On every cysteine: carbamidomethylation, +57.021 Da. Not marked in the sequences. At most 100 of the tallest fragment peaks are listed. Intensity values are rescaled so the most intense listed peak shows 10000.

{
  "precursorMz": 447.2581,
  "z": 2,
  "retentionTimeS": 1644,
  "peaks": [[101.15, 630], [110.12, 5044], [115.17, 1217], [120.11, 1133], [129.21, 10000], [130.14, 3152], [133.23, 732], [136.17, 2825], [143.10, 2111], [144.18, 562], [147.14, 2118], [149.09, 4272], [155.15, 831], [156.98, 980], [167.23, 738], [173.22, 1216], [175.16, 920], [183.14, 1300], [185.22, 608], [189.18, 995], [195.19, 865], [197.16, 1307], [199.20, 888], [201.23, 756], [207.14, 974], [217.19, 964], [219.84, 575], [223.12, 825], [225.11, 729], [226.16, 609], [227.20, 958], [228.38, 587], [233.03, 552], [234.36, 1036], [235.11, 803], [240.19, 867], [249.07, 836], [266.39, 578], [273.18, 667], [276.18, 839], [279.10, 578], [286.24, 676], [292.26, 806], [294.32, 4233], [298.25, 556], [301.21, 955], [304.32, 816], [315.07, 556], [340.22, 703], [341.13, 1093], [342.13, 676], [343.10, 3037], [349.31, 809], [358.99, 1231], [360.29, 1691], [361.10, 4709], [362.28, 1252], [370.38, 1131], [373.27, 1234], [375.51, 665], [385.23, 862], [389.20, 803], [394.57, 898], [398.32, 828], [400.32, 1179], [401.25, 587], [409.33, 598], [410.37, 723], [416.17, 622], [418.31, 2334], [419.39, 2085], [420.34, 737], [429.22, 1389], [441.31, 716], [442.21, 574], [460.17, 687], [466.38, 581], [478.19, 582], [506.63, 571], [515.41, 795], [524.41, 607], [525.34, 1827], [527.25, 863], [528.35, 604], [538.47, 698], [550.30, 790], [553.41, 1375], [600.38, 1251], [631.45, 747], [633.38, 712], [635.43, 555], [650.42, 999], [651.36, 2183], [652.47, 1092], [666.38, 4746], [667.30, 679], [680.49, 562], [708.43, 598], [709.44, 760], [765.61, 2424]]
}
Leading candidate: KVLSGDFK
Confidence in the match: 99%
Mods: none | Chemical formula: C41H68N10O12 | Theoretical neutral mass: 892.5018 Da | Explained intensity: 25% | Protein: Ribonuclease R (rnr, Q9RXG0) | Species: Deinococcus radiodurans | Neutral mass: 892.502 Da
Peak annotations:
101.15	a1
120.11	F immonium
129.21	y1-H2O
147.14	y1
276.18	y2-H2O
294.32	y2
409.33	y3
410.37	b4-H2O
466.38	y4
553.41	y5
600.38	b6
666.38	y6
667.30	y6 13C
765.61	y7

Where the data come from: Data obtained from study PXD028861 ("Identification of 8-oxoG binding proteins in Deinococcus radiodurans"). Sample source (organism): Deinococcus radiodurans R1 = ATCC 13939 = DSM 20539. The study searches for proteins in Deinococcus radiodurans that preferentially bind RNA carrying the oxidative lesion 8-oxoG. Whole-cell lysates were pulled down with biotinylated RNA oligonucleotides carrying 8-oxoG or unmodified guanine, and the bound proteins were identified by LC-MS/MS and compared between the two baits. Proteolytic enzyme: trypsin. MS/MS fragmentation: HCD. Low-resolution MS/MS; allow 0.5 m/z on fragment masses.